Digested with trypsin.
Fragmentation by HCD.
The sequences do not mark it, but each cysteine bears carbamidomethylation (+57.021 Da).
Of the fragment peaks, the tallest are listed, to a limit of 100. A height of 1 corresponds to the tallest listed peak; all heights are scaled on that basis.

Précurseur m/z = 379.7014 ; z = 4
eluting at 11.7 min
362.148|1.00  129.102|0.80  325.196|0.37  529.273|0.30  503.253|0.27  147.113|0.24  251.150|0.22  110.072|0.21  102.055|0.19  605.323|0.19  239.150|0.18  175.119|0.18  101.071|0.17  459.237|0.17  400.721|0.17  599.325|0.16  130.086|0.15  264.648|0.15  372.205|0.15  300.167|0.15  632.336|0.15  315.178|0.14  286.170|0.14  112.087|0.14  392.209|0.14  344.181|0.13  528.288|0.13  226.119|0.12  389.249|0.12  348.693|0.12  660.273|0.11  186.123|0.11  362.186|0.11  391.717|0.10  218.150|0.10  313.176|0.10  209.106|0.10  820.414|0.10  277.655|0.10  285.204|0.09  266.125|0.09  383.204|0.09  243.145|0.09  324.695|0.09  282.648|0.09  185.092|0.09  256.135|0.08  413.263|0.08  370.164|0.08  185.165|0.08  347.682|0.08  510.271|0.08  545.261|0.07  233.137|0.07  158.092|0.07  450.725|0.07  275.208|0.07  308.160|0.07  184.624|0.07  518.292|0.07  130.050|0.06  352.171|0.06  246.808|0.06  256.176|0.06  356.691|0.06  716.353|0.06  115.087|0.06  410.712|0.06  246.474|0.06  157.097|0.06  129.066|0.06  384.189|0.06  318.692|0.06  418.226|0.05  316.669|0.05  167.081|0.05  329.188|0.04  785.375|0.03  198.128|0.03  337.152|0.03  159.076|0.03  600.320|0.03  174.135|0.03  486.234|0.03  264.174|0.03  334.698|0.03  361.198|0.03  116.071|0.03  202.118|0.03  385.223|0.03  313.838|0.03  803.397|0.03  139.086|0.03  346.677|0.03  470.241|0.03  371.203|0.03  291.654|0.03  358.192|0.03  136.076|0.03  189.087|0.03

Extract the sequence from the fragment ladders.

In neutral form, the 4+ precursor at m/z 379.7014 has a mass of 1514.776 Da.

Here is the y series, read from the C-terminus and starting from water plus a proton (19.018):
y1 147.113: +128.095 = K
y2 275.208: +128.095 = K
y3 389.249: +114.041 = N
y4 518.292: +129.043 = E
y5 605.323: +87.031 = S
y7 820.414: +215.091 = possibly N + T, or Q + S (order not shown)
Taking the last y ion from MH+ leaves 695.37 = an unassigned stretch

With a proton (1.007) as the starting point, the b ladder from the N-terminus reads:
b2 285.204: +284.197 = possibly K + R (order not shown)
b3 413.263: +128.059 = Q
b4 528.288: +115.025 = D
b5 599.325: +71.037 = A

From b 599.325, y 820.414 and the neutral mass: 97.05 = P

These steps get as far as <gap 284.197>QDAP<gap 215.091>SENKK, leaving the gaps open.

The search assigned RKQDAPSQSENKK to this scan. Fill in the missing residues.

Gap 284.197 -> RK (284.196)
Gap 215.091 -> SQ (215.091)
The peptide's calculated mass is 1514.780 Da.

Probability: 0.99
What each peak is:
ion	m/z
imm(Q)	101.071
imm(E)	102.055
imm(R-NH3)	112.087
y1-H2O	129.102
y1-NH3	130.086
y1	147.113
b3-H2O++	198.128
b4-NH3++	256.135
b4++	264.648
y2	275.208
b2	285.204
b5-NH3++	291.654
b5++	300.167
b6++	348.693
y6-H2O++	358.192
b7-H2O++	383.204
internal-APSQ	384.189
y3	389.249
b7++	392.209
y7++	410.712
b3	413.263
y8-NH3++	450.725
y8++	459.237
y4	518.292
b4	528.288
b5	599.325
y5	605.323
y6-NH3	716.353
y7-NH3	803.397
y7	820.414